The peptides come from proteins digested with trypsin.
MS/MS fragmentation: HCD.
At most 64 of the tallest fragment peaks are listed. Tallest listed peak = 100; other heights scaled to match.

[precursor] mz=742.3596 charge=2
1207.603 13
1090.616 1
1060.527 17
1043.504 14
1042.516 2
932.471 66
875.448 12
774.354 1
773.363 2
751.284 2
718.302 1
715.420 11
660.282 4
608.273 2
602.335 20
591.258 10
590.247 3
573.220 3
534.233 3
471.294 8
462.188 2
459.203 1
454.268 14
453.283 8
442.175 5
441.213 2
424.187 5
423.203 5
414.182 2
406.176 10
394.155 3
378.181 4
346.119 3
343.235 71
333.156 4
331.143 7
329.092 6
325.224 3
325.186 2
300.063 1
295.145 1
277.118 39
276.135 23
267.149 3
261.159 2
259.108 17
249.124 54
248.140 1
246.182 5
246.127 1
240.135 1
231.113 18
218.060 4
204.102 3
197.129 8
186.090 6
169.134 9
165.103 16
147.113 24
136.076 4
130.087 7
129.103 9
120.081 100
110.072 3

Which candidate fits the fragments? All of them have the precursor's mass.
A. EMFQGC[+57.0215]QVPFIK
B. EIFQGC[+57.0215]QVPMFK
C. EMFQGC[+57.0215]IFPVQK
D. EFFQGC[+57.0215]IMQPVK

Pick D, EFFQGC[+57.0215]IMQPVK. Matches among the b and y ions: 1 for A, 1 for B, 2 for C and 12 for D.

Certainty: almost certain
Labelled peaks: 147.113 (y1), 246.182 (y2), 343.235 (y3), 471.294 (y4), 602.335 (y5), 715.420 (y6), 875.448 (y7), 932.471 (y8), 1060.527 (y9), 1207.603 (y10), 277.118 (b2), 424.187 (b3), 129.103 (y1-H2O), 130.087 (y1-NH3), 325.224 (y3-H2O), 453.283 (y4-H2O), 454.268 (y4-NH3), 1043.504 (y9-NH3), 259.108 (b2-H2O), 406.176 (b3-H2O), 534.233 (b4-H2O), 591.258 (b5-H2O), 751.284 (b6-H2O), 249.124 (a2), 169.134 (int(PV-CO)), 186.090 (int(QG)), 197.129 (int(PV)), 218.060 (int(GC[+57.0215])), 248.140 (int(FQ-CO)), 267.149 (int(FF-CO)), 276.135 (int(FQ)), 295.145 (int(FF)), 325.186 (int(QPV)), 331.143 (int(GC[+57.0215]I)), 333.156 (int(FQG)), 346.119 (int(QGC[+57.0215])), 423.203 (int(FFQ)), 459.203 (int(QGC[+57.0215]I)), 462.188 (int(GC[+57.0215]IM)), 120.081 (imm(F))